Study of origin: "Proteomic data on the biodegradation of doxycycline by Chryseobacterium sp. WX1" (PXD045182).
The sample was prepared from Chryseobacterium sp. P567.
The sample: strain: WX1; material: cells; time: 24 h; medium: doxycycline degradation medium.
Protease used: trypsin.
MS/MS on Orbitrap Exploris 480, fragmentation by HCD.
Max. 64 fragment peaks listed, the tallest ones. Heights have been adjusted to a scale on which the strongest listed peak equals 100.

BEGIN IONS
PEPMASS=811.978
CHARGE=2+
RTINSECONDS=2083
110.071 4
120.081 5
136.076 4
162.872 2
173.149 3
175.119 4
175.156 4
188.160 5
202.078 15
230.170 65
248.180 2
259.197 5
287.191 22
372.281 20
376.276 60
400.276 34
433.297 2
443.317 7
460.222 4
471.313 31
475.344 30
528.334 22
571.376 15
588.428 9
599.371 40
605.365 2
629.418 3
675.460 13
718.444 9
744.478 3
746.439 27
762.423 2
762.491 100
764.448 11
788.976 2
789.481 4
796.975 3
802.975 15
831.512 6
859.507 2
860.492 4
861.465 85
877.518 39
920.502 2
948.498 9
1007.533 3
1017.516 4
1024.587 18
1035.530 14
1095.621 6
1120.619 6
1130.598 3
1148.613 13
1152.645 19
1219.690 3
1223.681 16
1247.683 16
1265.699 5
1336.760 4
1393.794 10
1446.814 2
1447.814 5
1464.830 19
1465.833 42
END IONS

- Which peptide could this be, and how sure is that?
  (tmt)-GLAGAFN(deam)SSIVK(tmt)
Assignment confidence: 0.99

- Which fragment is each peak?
  imm F (120.081); cleaved tag (230.170); a1+ (259.197); b1+ (287.191); a2+ (372.281); y1+ (376.276); b2+ (400.276); a3+ (443.317); b3+ (471.313); y2+ (475.344); b4+ (528.334); a5+ (571.376); y3+ (588.428); b5+ (599.371); y4+ (675.460); a6+ (718.444); y5-H2O+ (744.478); b6+ (746.439); y5+ (762.491); prec-H2O++ (802.975); y6-H2O+ (859.507); y6-NH3+ (860.492); b7+ (861.465); y6+ (877.518); a8+ (920.502); b8+ (948.498); a9+ (1007.533); b9-H2O+ (1017.516); y7+ (1024.587); b9+ (1035.530); y8+ (1095.621); a10+ (1120.619); b10-H2O+ (1130.598); b10+ (1148.613); y9+ (1152.645); a11+ (1219.690); y10+ (1223.681); b11+ (1247.683); y11+ (1336.760)

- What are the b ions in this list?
  b1, b2, b3, b4, b5, b6, b7, b8, b9, b10 and b11.

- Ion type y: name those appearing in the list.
  y1, y2, y3, y4, y5, y6, y7, y8, y9, y10 and y11.

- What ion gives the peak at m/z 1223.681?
  What appears at m/z 1223.681 is y10+, namely the last 10 residues (AGAFNSSIVK), charge 1+.